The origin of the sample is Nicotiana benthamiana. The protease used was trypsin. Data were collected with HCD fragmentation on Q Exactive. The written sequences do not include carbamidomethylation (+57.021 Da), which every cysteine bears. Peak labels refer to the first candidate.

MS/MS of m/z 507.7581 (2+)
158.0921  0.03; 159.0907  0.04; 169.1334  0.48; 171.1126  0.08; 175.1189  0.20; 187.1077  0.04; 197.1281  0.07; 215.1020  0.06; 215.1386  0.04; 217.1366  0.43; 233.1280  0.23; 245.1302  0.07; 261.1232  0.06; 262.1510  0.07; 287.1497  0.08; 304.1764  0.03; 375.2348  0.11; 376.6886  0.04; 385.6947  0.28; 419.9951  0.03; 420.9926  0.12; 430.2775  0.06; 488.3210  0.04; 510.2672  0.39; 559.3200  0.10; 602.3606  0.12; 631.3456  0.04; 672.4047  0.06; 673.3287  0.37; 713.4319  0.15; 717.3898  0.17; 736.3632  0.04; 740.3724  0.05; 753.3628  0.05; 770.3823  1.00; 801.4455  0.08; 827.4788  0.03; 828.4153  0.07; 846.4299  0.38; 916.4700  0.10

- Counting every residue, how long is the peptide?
  Length: 8 residues.

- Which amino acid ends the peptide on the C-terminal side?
  Arginine (R).

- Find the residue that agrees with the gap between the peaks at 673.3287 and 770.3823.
  The step is 97.0536; proline (P) has residue mass 97.0528 and matches it.

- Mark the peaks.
  y1 +R = 175.1189; y4 +STF = 510.2672; y5 +Y = 673.3287; y6 +P = 770.3823; y6(2+) = 385.6947; b2 +IM = 245.1302; y1-NH3 = 158.0921; y2-H2O = 304.1764; y6-NH3 = 753.3628; y6-H2O(2+) = 376.6886; a2 = 217.1366; PY-CO internal = 233.1280; PY internal = 261.1232

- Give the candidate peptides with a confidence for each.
  IMPYSTFR
How sure: almost certain
Alternative assignments: none close
Probably mixed in: VDELEAALR [z=2] - b2 = 215.1020; y4 = 430.2775; y5 = 559.3200; y6 = 672.4047; y7 = 801.4455; y8 = 916.4700